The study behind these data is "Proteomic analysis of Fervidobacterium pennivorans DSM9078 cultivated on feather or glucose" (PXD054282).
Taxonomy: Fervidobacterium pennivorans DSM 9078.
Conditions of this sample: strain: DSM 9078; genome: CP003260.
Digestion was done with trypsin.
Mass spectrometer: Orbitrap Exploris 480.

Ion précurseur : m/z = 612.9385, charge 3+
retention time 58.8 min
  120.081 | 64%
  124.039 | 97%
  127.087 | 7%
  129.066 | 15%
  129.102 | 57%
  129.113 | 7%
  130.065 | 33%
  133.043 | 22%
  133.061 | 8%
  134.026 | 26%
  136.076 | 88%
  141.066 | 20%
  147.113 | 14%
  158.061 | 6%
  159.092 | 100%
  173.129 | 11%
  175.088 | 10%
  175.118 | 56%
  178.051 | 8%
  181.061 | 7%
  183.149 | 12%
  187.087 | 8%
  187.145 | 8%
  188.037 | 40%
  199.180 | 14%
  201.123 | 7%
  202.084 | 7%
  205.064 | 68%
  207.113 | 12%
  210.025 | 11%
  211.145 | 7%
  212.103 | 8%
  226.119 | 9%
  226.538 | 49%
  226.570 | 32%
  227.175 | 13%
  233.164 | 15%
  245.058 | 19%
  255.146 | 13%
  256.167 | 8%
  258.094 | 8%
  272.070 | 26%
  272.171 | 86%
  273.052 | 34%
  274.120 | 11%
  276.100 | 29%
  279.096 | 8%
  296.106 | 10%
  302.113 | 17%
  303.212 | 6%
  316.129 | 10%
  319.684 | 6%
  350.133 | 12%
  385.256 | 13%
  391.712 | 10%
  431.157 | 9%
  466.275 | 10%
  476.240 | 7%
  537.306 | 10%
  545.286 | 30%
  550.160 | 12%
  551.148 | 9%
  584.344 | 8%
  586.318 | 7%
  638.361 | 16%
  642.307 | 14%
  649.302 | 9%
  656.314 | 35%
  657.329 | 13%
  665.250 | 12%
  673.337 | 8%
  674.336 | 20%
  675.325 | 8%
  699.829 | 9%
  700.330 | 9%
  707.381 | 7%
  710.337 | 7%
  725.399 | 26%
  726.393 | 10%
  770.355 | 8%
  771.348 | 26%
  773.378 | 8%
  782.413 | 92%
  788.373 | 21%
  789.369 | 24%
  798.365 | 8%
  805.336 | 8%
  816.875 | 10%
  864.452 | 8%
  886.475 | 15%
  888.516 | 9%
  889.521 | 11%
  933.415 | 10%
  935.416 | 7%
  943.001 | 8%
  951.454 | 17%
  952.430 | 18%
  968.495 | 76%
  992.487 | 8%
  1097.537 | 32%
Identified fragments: 129.113 is imm R, 136.076 is imm Y, 141.066 is b2-CH4SO, 159.092 is imm W, 175.118 is y1, 205.064 is b2, 212.103 is b3-CH4SO, 258.094 is b3-H2O, 276.100 is b3, 303.212 is y2, 319.684 is y5(2+), 350.133 is AYD internal, 391.712 is y7(2+), 431.157 is DWE internal, 466.275 is y3, 476.240 is y8-NH3(2+), 537.306 is y4, 638.361 is y5, 642.307 is y10(2+), 699.829 is y11(2+), 700.330 is y11(2+)+i, 707.381 is y6-H2O, 725.399 is y6, 782.413 is y7, 816.875 is y13(2+), 951.454 is y8-NH3, 968.495 is y8, 1097.537 is y9
Sequence: GM(+15.99)AYDWEWGSTAYKR
Conf.: 0.99
Monoisotopic mass: 1835.7937 Da | Error: -0.0 ppm | Explained intensity: 38% | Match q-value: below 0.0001 | Peptide ends: one end was not made by the enzyme